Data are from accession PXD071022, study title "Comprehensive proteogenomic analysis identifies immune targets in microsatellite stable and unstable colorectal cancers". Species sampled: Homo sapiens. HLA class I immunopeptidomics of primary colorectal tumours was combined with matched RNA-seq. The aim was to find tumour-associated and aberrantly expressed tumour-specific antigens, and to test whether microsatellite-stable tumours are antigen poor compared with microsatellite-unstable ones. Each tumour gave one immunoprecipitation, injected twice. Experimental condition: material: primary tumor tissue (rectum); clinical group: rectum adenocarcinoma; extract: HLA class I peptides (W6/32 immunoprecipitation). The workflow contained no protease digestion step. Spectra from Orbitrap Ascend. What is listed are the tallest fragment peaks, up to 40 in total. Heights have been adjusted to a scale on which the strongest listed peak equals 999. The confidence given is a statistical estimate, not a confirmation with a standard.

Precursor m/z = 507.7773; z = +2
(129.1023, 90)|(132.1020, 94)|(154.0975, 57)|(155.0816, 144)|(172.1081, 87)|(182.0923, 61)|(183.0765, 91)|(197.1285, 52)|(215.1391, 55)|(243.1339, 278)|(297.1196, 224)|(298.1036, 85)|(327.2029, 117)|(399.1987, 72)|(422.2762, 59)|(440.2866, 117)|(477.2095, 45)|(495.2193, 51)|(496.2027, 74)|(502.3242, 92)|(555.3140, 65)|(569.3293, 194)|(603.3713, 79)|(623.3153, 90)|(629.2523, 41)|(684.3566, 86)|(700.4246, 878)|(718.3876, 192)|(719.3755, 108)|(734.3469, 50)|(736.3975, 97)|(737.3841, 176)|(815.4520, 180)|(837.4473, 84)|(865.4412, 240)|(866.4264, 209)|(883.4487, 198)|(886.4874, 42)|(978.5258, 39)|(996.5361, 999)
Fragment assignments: y1 132.1020, y4 502.3242, y5 603.3713, y6 700.4246, y7 815.4520, y8 886.4874, b8 883.4487, y2-H2O 243.1339, b2-H2O 182.0923, b2-NH3 183.0765, b3-H2O 297.1196, b3-NH3 298.1036, b5-H2O 495.2193, b5-NH3 496.2027, b6-H2O 623.3153, b7-H2O 736.3975, b7-NH3 737.3841, b8-H2O 865.4412, b8-NH3 866.4264, a2 172.1081, int(PTK) 327.2029, int(PTKL) 440.2866, int(PTKLE) 569.3293
Best candidate: QADPTKLEL
ID confidence: 99%
Competing matches: none in contention
Modified residues: none; Formula: C44H75N11O16; Monoisotopic mass: 1013.5393 Da; Precursor mass error: +0.7 ppm; Matched intensity: 63%; Backbone bonds with an ion: 6 of 8; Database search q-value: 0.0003; Protein: Pre-mRNA-splicing factor SLU7 (SLU7, O95391); Species: Homo sapiens; Measured neutral mass: 1013.540 Da; Residues whose order the peaks leave open: K6-E8